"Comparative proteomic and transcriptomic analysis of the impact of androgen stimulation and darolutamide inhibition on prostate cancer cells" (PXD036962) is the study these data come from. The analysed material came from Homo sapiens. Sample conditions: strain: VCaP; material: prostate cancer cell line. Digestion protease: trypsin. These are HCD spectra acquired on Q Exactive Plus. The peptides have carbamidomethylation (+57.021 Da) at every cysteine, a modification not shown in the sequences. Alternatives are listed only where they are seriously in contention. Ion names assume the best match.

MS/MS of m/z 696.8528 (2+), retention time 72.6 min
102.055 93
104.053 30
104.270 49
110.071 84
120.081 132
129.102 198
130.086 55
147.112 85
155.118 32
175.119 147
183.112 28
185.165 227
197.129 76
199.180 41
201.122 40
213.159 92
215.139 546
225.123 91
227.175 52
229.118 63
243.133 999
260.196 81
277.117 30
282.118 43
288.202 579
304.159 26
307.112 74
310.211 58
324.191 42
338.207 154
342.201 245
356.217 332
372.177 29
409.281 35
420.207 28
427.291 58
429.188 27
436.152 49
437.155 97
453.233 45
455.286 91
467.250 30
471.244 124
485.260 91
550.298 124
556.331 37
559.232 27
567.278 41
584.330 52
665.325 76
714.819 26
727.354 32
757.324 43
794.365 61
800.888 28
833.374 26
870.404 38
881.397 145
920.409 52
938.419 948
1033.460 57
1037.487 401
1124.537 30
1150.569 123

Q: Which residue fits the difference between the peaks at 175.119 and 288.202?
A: The spacing of 113.083 matches leucine or isoleucine (L/I), whose residue mass is 113.084.

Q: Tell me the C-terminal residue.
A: R = arginine.

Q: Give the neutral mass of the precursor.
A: 1391.691 Da, i.e. (m/z − 1.00728) × 2.

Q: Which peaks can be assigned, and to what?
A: b2 = 243.133, y8 = 938.419, y2 = 288.202, a2 = 215.139, y9 = 1037.487, b3 = 356.217, internal LV-CO = 185.165, b3-H2O = 338.207, y1 = 175.119, y7 = 881.397, F immonium = 120.081, y4 = 550.298, y10 = 1150.569, a1 = 102.055, internal LV = 213.159, b4 = 455.286, b2-H2O = 225.123, y5 = 665.325, internal DI = 229.118, y6 = 794.365, a4 = 427.291, y8-H2O = 920.409, internal LL = 227.175, y10-NH3 2+ = 567.278, internal LL-CO = 199.180, internal DI-CO = 201.122

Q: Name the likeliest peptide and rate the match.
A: ELLVGSEDFDIR
ID confidence: near certain, 99%

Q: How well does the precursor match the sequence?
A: The calculated m/z comes out at 696.8539, for an error of -1.6 ppm.

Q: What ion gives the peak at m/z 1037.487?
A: The ion y9 gives the peak at m/z 1037.487; it corresponds to the last 9 residues (VGSEDFDIR), charge 1+.

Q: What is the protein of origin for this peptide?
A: BBSome complex member BBS2 (BBS2, Q9BXC9), residues 178 to 189.